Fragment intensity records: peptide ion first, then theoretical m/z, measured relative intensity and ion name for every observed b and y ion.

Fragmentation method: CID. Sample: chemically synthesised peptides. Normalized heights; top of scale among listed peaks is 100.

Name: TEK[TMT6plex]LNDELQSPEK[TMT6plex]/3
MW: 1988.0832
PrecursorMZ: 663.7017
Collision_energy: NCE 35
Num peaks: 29
231.10 2 b2
253.16 1 y2^2
301.69 13 y3^2
345.21 8 y4^2
376.28 17 y1
408.24 1 b5^2
409.23 3 y5^2
465.76 5 b6^2
505.32 10 y2
530.28 8 b7^2
586.82 21 b8^2
587.81 4 y8^2
588.36 6 b3
602.37 100 y3
650.85 38 b9^2
689.40 52 y4
694.37 62 b10^2
701.44 3 b4
742.89 5 b11^2
807.41 7 b12^2
815.48 6 b5
817.46 16 y5
880.00 7 y11^2
930.51 8 b6
1059.59 6 y7
1172.64 10 b8
1174.62 1 y8
1300.69 2 b9
1387.73 3 b10

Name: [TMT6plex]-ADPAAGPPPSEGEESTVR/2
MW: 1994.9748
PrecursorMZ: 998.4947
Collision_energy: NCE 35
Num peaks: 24
301.21 3 b1
416.23 56 b2
462.27 4 y4
584.32 6 b4
591.31 3 y5
642.81 1 y12^2
655.36 11 b5
712.38 16 b6
777.37 11 y7
790.88 1 y16^2
809.44 3 b7
906.42 1 y8
1090.50 4 y10
1187.55 7 y11
1219.62 6 b11
1284.61 23 y12
1341.63 26 y13
1405.68 4 b13
1412.67 7 y14
1483.70 1 y15
1534.72 4 b14
1580.76 100 y16
1695.78 1 y17
1821.87 1 b17

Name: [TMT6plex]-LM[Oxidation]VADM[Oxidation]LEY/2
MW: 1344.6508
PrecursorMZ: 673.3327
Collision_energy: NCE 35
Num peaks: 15
311.12 23 y2
343.25 15 b1
424.21 15 y3
490.29 15 b2
571.24 8 y4
589.36 31 b3
660.40 77 b4
686.27 15 y5
757.31 15 y6
775.42 23 b5
856.38 8 y7
922.46 100 b6
1003.41 8 y8
1035.54 77 b7
1164.58 31 b8

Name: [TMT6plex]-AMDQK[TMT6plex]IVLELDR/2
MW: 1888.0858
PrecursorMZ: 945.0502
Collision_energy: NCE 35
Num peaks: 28
301.21 5 b1
403.23 11 y3
432.25 7 b2
532.27 5 y4
547.27 60 b3
573.34 8 b6^2
607.89 1 y8^2
622.88 17 b7^2
645.36 12 y5
671.92 100 y9^2
675.33 3 b4
679.42 17 b8^2
729.43 9 y10^2
744.43 43 y6
794.95 15 y11^2
800.48 14 b10^2
857.51 64 y7
1032.59 13 b5
1145.68 15 b6
1214.77 5 y8
1244.74 15 b7
1342.83 40 y9
1357.83 12 b8
1457.85 7 y10
1486.87 16 b9
1588.89 7 y11
1599.95 3 b10
1714.98 53 b11

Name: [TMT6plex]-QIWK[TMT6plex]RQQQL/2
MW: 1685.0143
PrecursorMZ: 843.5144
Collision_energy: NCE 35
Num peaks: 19
358.23 17 b1
471.31 14 b2
507.83 2 b4^2
515.32 2 y6^2
585.88 13 b5^2
608.36 9 y7^2
649.91 13 b6^2
657.39 6 b3
664.90 10 y8^2
672.38 14 y5
713.94 43 b7^2
777.97 100 b8^2
1014.65 9 b4
1029.64 13 y6
1170.75 5 b5
1215.72 21 y7
1298.81 2 b6
1328.80 17 y8
1426.87 1 b7

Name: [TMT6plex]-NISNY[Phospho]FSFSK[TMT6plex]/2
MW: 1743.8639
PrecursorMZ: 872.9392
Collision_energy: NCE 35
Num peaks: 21
344.21 56 b1
376.28 54 y1
457.30 60 b2
463.31 37 y2
544.33 26 b3
601.28 2 y7^2
610.38 34 y3
644.79 1 y8^2
658.37 26 b4
697.41 33 y4
701.34 7 y9^2
844.48 82 y5
901.40 21 b5
1048.47 20 b6
1087.51 20 y6
1135.50 7 b7
1201.55 29 y7
1282.57 13 b8
1288.58 100 y8
1369.60 15 b9
1401.67 28 y9

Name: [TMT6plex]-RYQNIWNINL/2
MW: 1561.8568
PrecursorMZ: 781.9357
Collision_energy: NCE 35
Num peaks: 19
246.14 1 y2
359.23 1 y3
386.27 2 b1
452.76 2 b5^2
473.27 1 y4
545.80 10 b6^2
549.33 1 b2
602.82 80 b7^2
659.35 54 y5
677.39 3 b3
716.39 100 b9^2
772.44 22 y6
791.44 3 b4
886.48 1 y7
904.52 13 b5
1090.60 9 b6
1204.64 10 b7
1317.73 6 b8
1431.77 1 b9

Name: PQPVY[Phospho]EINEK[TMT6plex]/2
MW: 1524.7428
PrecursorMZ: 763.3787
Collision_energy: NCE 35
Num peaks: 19
226.12 4 b2
376.28 11 y1
422.24 2 b4
505.32 4 y2
552.76 2 y6^2
602.30 3 y7^2
619.36 9 y3
650.82 100 y8^2
665.27 3 b5
714.85 43 y9^2
732.45 50 y4
794.31 3 b6
861.49 5 y5
907.40 3 b7
1021.44 1 b8
1104.52 6 y6
1150.48 4 b9
1203.59 2 y7
1300.64 25 y8

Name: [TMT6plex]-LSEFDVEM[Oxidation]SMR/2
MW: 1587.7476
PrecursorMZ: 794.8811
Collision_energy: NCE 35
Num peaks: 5
343.25 14 b1
559.33 14 b3
768.34 57 y6
821.42 100 b5
1049.54 29 b7